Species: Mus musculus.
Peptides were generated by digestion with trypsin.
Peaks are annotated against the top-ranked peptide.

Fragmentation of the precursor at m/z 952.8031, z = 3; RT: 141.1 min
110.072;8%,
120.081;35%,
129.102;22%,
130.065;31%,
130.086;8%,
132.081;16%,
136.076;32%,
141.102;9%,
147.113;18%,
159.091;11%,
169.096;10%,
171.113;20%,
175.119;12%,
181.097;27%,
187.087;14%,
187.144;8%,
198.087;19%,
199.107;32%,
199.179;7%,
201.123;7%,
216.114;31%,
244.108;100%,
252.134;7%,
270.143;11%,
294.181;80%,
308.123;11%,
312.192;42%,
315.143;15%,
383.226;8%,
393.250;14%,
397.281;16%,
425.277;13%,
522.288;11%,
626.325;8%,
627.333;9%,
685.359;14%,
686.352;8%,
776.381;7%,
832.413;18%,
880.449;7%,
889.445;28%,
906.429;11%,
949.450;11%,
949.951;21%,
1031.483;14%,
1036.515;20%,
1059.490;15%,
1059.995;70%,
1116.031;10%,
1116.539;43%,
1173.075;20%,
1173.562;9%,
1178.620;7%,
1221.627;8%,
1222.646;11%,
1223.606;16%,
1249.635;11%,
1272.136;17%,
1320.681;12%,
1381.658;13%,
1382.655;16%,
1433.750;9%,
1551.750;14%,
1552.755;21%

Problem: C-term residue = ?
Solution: Lysine (K).

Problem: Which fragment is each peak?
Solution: [(120.08, "imm(F)"), (129.10, "y1-H2O"), (130.09, "y1-NH3"), (136.08, "imm(Y)"), (141.10, "internal AP-CO"), (147.11, "y1"), (159.09, "imm(W)"), (169.10, "internal AP"), (171.11, "internal IG"), (181.10, "internal PT-H2O"), (199.11, "internal PT"), (216.11, "a2"), (244.11, "b2"), (252.13, "internal APT-H2O"), (270.14, "internal APT"), (294.18, "y2"), (308.12, "internal GYS"), (312.19, "internal PTL"), (315.14, "b3"), (383.23, "internal APTL"), (393.25, "y3"), (425.28, "internal PTLI"), (522.29, "y4"), (626.33, "b6"), (685.36, "y5"), (776.38, "y12²⁺"), (832.41, "y6"), (889.45, "y7"), (949.45, "y15²⁺"), (949.95, "y15²⁺ 13C"), (1036.52, "y8"), (1059.49, "y17²⁺"), (1116.03, "y18²⁺"), (1221.63, "y9"), (1381.66, "y10"), (1382.66, "y10 13C"), (1551.75, "y12"), (1552.76, "y12 13C")]

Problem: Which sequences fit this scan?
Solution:
1. GWAPTLIGYSMQGLC(+57.02)K(+57.02)FGFYEVFK | 90%

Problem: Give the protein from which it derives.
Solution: Solute carrier family 25 member 3 (Slc25a3, Q8VEM8), residues 117 to 140.

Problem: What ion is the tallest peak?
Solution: At m/z 244.108: b2, corresponding to the first 2 residues (GW), charge 1+.

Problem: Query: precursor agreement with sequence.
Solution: Compared with the calculated m/z (952.8011), the error amounts to +2.1 ppm.